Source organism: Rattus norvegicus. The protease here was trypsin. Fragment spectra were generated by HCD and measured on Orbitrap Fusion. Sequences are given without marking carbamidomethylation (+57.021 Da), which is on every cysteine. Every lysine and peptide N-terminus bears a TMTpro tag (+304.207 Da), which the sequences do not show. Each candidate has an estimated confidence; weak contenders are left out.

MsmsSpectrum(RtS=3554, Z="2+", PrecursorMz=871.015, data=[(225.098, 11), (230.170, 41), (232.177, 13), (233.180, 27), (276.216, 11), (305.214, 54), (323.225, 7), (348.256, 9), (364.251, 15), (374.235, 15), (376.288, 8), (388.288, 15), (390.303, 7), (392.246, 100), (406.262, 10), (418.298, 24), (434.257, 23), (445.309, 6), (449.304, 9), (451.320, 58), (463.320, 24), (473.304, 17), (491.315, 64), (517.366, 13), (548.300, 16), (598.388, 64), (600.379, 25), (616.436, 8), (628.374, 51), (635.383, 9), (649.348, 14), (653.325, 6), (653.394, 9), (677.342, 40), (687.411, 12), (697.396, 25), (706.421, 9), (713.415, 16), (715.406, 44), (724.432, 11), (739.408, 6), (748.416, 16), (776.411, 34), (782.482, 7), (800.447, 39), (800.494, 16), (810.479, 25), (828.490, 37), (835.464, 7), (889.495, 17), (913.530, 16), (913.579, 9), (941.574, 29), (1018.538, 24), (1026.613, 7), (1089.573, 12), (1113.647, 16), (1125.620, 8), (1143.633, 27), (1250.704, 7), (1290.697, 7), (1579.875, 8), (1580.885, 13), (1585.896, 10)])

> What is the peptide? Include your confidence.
{"SVHSLISDFK": "99%"}

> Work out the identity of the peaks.
y1 at 451.32, y2 at 598.39, y3 at 713.42, y4 at 800.45, y5 at 913.53, y6 at 1026.61, y7 at 1113.65, y8 at 1250.70, b1 at 392.25, b2 at 491.32, b3 at 628.37, b4 at 715.41, b5 at 828.49, b6 at 941.57, b8 at 1143.63, b9 at 1290.70, b2-18 at 473.30, b4-18 at 697.40, b5-18 at 810.48, b8-18 at 1125.62, a1 at 364.25, a2 at 463.32, a3 at 600.38, a4 at 687.41, a5 at 800.49, a6 at 913.58, int HS at 225.10, intact tag at 305.21

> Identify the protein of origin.
Syntaxin-binding protein 1 (Stxbp1, P61765), residues 83 to 92.

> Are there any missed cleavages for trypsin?
Missed cleavages: none.